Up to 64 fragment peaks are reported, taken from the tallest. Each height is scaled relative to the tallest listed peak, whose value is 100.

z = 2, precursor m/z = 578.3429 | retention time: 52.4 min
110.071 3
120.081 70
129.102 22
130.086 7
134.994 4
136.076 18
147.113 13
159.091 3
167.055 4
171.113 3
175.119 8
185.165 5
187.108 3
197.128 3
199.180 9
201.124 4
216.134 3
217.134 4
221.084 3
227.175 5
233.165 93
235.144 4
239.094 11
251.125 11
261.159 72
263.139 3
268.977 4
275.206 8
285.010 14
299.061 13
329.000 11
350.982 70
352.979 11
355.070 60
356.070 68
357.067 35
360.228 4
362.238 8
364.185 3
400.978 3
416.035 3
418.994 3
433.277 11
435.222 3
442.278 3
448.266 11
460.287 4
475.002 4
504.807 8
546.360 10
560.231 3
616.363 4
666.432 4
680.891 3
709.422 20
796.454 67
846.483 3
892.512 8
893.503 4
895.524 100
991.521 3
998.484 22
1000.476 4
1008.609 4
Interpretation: FLVSYIASKK (0.99)
Modified residues: none
Formula: C56H90N12O14
Calculated mass: 1154.6699 Da
Precursor error: +1.1 ppm
Species: Homo sapiens
Fragment matches:
y1: 147.11
y2: 275.21
y3: 362.24
y4: 433.28
y5: 546.36
y6: 709.42
y7: 796.45
y8: 895.52
y8^2: 448.27
y9: 1008.61
y9^2: 504.81
b2: 261.16
b3: 360.23
y1-18: 129.10
y1-17: 130.09
a2: 233.17
int. VS: 187.11
int. SK: 216.13
int. SYI: 364.19
int. SYIA: 435.22
immonium F: 120.08
immonium Y: 136.08

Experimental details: Species sampled: Homo sapiens. Method used for fragmentation: HCD.